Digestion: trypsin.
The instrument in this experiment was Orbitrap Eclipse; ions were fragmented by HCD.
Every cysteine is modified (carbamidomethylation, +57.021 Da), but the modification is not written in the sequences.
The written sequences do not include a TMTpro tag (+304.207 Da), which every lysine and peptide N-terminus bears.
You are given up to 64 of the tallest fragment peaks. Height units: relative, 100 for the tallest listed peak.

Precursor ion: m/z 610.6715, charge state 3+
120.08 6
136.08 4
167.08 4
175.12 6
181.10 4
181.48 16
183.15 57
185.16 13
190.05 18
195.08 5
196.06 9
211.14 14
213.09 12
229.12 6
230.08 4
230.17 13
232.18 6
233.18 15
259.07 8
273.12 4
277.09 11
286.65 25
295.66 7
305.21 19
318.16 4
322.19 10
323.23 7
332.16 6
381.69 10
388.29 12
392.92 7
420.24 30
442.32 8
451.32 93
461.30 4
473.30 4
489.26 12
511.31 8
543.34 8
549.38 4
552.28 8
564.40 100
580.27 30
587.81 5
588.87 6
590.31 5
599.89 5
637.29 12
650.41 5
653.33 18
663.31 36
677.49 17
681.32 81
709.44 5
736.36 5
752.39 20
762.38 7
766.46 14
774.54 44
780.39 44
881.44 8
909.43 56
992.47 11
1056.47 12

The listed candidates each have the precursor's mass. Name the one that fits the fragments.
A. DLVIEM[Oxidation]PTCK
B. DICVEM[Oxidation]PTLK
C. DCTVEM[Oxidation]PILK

Answer C: DCTVEM[Oxidation]PILK. The b and y ion matches total 2 for A, 3 for B and 10 for C.

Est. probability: 99%
Peak annotations: 564.40 [y(2)]; 451.32 [y(1)]; 681.32 [b(3)]; 183.15 [internal PI-CO]; 909.43 [b(5)]; 774.54 [y(4)]; 780.39 [b(4)]; 663.31 [b(3)-H2O]; 420.24 [b(1)]; 580.27 [b(2)]; 752.39 [a(4)]; 305.21 [cleaved tag]; 653.33 [a(3)]; 677.49 [y(3)]; 211.14 [internal PI]; 1056.47 [b(6)]; 277.09 [internal EM[Oxidation]]; 992.47 [b(6)-CH4SO]; 259.07 [internal EM[Oxidation]-H2O]; 552.28 [a(2)]; 881.44 [a(5)]; 762.38 [b(4)-H2O]; 229.12 [internal VE]